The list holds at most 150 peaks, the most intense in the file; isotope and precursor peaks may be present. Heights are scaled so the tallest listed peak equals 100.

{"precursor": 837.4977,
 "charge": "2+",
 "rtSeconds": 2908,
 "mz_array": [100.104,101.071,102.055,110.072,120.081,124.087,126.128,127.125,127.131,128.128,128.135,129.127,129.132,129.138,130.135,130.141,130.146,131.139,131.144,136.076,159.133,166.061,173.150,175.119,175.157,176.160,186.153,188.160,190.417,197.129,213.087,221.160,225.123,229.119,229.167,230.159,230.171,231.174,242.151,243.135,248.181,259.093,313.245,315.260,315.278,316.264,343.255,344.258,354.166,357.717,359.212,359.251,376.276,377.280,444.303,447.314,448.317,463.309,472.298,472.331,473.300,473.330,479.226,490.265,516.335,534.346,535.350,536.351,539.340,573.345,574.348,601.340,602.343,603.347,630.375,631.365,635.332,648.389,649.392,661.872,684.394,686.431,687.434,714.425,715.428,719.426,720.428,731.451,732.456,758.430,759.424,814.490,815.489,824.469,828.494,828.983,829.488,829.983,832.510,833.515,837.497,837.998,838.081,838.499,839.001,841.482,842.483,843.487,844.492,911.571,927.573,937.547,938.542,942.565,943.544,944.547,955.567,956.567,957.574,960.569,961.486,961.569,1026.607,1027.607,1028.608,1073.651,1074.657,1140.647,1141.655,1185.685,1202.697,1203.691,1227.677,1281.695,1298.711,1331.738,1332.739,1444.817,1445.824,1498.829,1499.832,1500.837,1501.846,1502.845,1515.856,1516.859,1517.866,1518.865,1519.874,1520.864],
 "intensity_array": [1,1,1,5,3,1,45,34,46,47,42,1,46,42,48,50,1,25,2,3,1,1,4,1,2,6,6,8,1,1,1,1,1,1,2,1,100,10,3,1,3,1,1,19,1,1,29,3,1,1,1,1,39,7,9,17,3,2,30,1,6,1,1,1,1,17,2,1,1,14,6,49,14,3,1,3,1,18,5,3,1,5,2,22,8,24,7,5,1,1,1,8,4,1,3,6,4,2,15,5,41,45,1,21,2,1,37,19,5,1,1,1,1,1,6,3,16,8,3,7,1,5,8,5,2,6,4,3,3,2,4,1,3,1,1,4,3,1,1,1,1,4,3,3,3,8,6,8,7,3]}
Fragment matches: 376.276 is y1 +K[TMT6plex]; 447.314 is y2 +A; 534.346 is y3 +S; 648.389 is y4 +N; 719.426 is y5 +A; 832.510 is y6 +L; 960.569 is y7 +Q; 1073.651 is y8 +L; 1202.697 is y9 +E; 1331.738 is y10 +E; 343.255 is b1 +[TMT6plex]-L; 472.298 is b2 +E; 601.340 is b3 +E; 714.425 is b4 +L; 842.483 is b5 +Q; 955.567 is b6 +L; 1026.607 is b7 +A; 1140.647 is b8 +N; 1227.677 is b9 +S; 1298.711 is b10 +A; 359.251 is y1-NH3; 516.335 is y3-H2O; 630.375 is y4-H2O; 631.365 is y4-NH3; 942.565 is y7-H2O; 943.544 is y7-NH3; 824.469 is b5-H2O; 1281.695 is b10-NH3; 315.260 is a1; 444.303 is a2; 573.345 is a3; 686.431 is a4; 814.490 is a5; 927.573 is a6; 828.494 is p-H2O²⁺; 828.983 is p-NH3²⁺; 837.497 is p²⁺; 225.123 is internal-EL-H2O; 242.151 is internal-LQ; 243.135 is internal-EL; 259.093 is internal-EE; 101.071 is imm Q; 102.055 is imm E; 230.171 is whole tag; 126.128 is reporter ion; 127.125 is reporter ion; 127.131 is reporter ion; 128.128 is reporter ion; 128.135 is reporter ion; 129.127 is reporter ion; 129.132 is reporter ion; 129.138 is reporter ion; 130.135 is reporter ion; 130.141 is reporter ion; 130.146 is reporter ion; 131.139 is reporter ion; 131.144 is reporter ion; 231.174 is whole tag iso1; 316.264 is a1 iso1; 344.258 is b1 iso1; 377.280 is y1 iso1; 448.317 is y2 iso1; 473.300 is b2 iso1; 535.350 is y3 iso1; 536.351 is y3 iso2; 574.348 is a3 iso1; 602.343 is b3 iso1; 603.347 is b3 iso2; 649.392 is y4 iso1; 687.434 is a4 iso1; 715.428 is b4 iso1; 720.428 is y5 iso1; 815.489 is a5 iso1; 829.488 is p-NH3²⁺ iso1; 829.983 is p-NH3²⁺ iso2; 833.515 is y6 iso1; 837.998 is p²⁺ iso1; 838.499 is p²⁺ iso2; 839.001 is p²⁺ iso3; 843.487 is b5 iso1; 844.492 is b5 iso2; 944.547 is y7-NH3 iso1; 956.567 is b6 iso1; 957.574 is b6 iso2; 961.569 is y7 iso1; 1027.607 is b7 iso1; 1028.608 is b7 iso2; 1074.657 is y8 iso1; 1141.655 is b8 iso1; 1203.691 is y9 iso1; 1332.739 is y10 iso1
Candidate peptides:
  [TMT6plex]-LEELQLANSAK[TMT6plex], near certain, 99%
Chemical formula: C68[13C]8H130N16[15N]2O23
Monoisotopic mass: 1672.9765 Da
Error: +2.6 ppm
Explained intensity: 90%
Backbone bonds with an ion: 10 of 10
Observed mass: 1672.981 Da
Stretches of unproven order: none

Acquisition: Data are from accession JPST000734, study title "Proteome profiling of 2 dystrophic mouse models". Taxon: Mus musculus. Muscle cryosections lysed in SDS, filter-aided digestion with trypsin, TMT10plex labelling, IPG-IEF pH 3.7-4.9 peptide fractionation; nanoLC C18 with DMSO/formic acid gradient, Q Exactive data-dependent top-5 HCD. The sample: strain: C57BL/6 background; material: tibialis anterior muscle; health: mixed: healthy and Duchenne muscular dystrophy models; time: 16 weeks of age; multiplexed genotypes: wild type, mdx, mdx52 (3 mice each); fraction: IEF fraction 47. Enzyme: trypsin. Instrument and fragmentation method: Q Exactive, HCD.